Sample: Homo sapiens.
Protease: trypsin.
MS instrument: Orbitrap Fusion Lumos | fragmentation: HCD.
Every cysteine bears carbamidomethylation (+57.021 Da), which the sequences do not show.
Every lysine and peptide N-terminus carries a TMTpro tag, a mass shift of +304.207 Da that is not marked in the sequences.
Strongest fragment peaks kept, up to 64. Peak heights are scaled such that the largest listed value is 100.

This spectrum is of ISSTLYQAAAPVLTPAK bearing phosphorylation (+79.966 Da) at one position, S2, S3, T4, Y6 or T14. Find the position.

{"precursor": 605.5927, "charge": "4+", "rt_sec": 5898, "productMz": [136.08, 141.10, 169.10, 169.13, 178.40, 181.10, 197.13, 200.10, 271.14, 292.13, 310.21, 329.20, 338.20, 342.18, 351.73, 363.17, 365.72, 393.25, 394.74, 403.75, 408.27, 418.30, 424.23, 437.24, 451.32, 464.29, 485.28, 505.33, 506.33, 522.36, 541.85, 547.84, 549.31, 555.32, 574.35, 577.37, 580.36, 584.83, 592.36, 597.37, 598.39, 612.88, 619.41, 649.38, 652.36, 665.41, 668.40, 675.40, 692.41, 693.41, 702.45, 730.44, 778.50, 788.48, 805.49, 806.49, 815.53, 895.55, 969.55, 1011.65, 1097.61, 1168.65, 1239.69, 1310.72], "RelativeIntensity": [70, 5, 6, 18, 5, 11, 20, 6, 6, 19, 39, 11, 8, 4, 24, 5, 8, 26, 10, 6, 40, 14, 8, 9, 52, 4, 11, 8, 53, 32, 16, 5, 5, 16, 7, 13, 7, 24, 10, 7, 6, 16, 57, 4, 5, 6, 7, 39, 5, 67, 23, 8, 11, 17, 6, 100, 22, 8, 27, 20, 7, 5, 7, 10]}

The fragment evidence, y(7)++ at 555.32, b(6) at 969.55 and b(10) at 1310.72, agrees with T14 but not with Y6. ion(s): b(4) at 693.41, b(5) at 806.49 and b(6) at 969.55 | fits: T14 | does not fit: T4. Evidence: b(4) at 693.41, b(5) at 806.49 and b(6) at 969.55. Fits T14. Does not fit S3. Assigned site T14: ISSTLYQAAAPVLT(ph)PAK.

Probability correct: 0.99
Fragment annotation: 136.08: Imm-Y | 141.10: internal AP-CO | 169.10: internal AP | 169.13: internal PV-CO | 197.13: internal PV | 200.10: internal QA | 271.14: internal QAA | 292.13: internal YQ | 310.21: y(3)++ | 342.18: internal QAAA | 351.73: y(4)-H3PO4++ | 363.17: internal YQA | 408.27: y(5)-H3PO4++ | 418.30: b(1) | 451.32: y(1) | 505.33: b(2) | 506.33: y(7)-H3PO4++ | 522.36: y(2) | 541.85: y(8)-H3PO4++ | 555.32: y(7)++ | 574.35: b(3)-H2O | 577.37: y(9)-H3PO4++ | 592.36: b(3) | 612.88: y(10)-H3PO4++ | 619.41: y(3) | 665.41: a(4) | 675.40: b(4)-H2O | 693.41: b(4) | 702.45: y(4)-H3PO4 | 778.50: a(5) | 788.48: b(5)-H2O | 806.49: b(5) | 815.53: y(5)-H3PO4 | 969.55: b(6) | 1011.65: y(7)-H3PO4 | 1097.61: b(7) | 1168.65: b(8) | 1239.69: b(9) | 1310.72: b(10)